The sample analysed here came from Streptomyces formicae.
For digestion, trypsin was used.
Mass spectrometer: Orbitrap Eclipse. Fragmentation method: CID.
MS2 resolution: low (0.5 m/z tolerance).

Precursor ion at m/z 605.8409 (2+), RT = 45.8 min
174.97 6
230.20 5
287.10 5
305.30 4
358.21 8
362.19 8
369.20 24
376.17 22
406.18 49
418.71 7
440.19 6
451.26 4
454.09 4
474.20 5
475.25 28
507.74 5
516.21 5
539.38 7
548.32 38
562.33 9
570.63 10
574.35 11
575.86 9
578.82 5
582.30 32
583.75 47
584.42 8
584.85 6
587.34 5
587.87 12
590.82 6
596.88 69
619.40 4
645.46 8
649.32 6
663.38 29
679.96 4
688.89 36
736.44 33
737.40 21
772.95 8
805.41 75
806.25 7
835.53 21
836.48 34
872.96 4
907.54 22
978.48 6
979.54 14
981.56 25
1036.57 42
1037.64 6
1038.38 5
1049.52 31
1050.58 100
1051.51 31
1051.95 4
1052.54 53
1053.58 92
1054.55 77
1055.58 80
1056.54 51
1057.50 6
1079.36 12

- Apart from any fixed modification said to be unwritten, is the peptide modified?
  Yes, it carries a TMTpro tag on the N-terminus.

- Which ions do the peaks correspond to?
  174.97: y1 +R
474.20: y4 +VAE
805.41: y7 +PAY
406.18: b1 +[+304.2071]-T
574.35: b3 +PA
836.48: b5 +YV
907.54: b6 +A
1036.57: b7 +E
287.10: y2-NH3
358.21: y3-NH3
619.40: y5-H2O
475.25: a2
596.88: precursor-H2O^2+
806.25: y7 M+1
1037.64: b7 M+1

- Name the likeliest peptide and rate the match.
  [+304.2071]-TPAYVAER
ID confidence: 0.99

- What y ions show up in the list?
  y1, y4 and y7.

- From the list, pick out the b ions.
  b1, b3, b5, b6 and b7.

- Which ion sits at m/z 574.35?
  Identity of m/z 574.35: b3 - the first 3 residues (TPA), charge 1+.